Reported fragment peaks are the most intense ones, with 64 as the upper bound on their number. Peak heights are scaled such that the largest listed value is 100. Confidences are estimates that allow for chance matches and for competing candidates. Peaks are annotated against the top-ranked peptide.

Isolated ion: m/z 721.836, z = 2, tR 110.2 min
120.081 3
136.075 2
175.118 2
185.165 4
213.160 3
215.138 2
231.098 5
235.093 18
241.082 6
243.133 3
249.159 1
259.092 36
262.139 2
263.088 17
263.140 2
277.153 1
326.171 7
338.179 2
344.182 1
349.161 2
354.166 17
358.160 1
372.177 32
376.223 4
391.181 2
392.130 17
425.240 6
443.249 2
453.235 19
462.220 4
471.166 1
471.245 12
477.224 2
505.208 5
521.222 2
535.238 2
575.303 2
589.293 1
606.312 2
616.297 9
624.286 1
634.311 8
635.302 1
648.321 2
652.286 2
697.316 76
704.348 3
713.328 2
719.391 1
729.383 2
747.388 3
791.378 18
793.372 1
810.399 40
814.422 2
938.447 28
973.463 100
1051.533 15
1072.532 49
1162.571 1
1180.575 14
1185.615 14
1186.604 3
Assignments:
262.139	y2 +DK
391.181	y3 +E
462.220	y4 +A
575.303	y5 +L
704.348	y6 +E
791.378	y7 +S
938.447	y8 +F
1051.533	y9 +L
1180.575	y10 +E
263.088	b2 +C[+45.9877]L
392.130	b3 +E
652.286	b5 +LF
1162.571	y10-18
235.093	a2
624.286	a5
120.081	imm F
Rank 1: C[+45.9877]LELFSELAEDK - almost certain
PTMs: methylthio (MMTS) blocking on C1
Theoretical neutral mass: 1441.6469 Da
Explained intensity: 23%
Source protein: Heat shock protein HSP 90-beta (Hsp90ab1, P34058)
Species: Rattus norvegicus
Stretches of unproven order: C1-L2, D11-K12
Likely co-fragmented peptide: EEIVYLPC[+45.9877]IYR (2+, m/z 722.36): y1 175.118, b2 259.092, y2 338.179, b3 372.177, b4 471.245, b5 634.311, y5 697.316, b6 747.388, y6 810.399, y7 973.463, y8 1072.532, y9 1185.615

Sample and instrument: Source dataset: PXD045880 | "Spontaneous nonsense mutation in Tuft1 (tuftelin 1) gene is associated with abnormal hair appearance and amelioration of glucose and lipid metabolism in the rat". Origin (species): Rattus norvegicus. Recorded for this sample: strain: BXH6 recombinant inbred; material: liver; genotype: wild type. The proteins underwent trypsin digestion. The mass spectrometer used was Orbitrap Exploris 480, with HCD as the fragmentation method.